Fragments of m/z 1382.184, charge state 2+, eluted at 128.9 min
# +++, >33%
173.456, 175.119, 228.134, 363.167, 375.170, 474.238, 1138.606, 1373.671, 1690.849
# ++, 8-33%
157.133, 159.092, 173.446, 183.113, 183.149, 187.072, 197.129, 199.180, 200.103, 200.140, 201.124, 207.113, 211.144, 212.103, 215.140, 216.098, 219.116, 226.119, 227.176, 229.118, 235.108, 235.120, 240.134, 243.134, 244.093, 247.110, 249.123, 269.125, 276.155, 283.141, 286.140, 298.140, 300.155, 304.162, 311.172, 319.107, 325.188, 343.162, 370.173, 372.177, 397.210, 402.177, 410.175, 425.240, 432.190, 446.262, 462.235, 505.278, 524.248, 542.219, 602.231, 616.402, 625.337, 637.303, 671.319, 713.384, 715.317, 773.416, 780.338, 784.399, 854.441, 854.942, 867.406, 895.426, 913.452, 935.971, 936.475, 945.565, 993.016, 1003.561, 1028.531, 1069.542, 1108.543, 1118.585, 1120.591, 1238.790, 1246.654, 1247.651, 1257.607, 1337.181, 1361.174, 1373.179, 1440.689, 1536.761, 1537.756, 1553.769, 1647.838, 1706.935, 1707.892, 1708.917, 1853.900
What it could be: {"YAQVSC[Carbamidomethyl]ALYPGELIERELFGYER": 0.90}
Cleavages seen: 13 of 22
From protein: Sigma-54 interaction domain protein (atoC, D5RBS7)
Protein's organism: Fusobacterium nucleatum
Order not fixed by the main ion series: Y1-A2, S5-A7, P10-E15, G20-Y21
Peak identities: 175.12 is y1, 207.11 is a2, 235.11 is b2, 300.16 is internal GEL, 304.16 is y2, 319.11 is internal SC[Carbamidomethyl]A, 363.17 is b3, 397.21 is internal PGEL, 432.19 is internal SC[Carbamidomethyl]AL, 462.24 is b4, 524.25 is y4, 671.32 is y5, 780.34 is b7, 784.40 is y6, 854.44 is y14++, 854.94 is y14++ isotope, 895.43 is y7-H2O, 913.45 is y7, 935.97 is y15++, 936.48 is y15++ isotope, 1069.54 is y8, 1373.18 is prec-H2O++, 1373.67 is prec-NH3++, 1536.76 is y12-NH3, 1537.76 is y12-NH3 isotope, 1690.85 is y14-NH3, 1707.89 is y14, 1853.90 is y15-NH3

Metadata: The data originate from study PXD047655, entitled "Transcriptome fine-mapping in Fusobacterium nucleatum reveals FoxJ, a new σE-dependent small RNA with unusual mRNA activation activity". Source species: Fusobacterium nucleatum subsp. nucleatum ATCC 23726. Experimental condition: strain: ATCC 23726; material: cells; genome: NZ_CP028109.1. Digestion protease: trypsin. Acquisition details: instrument Orbitrap Fusion, fragmentation HCD.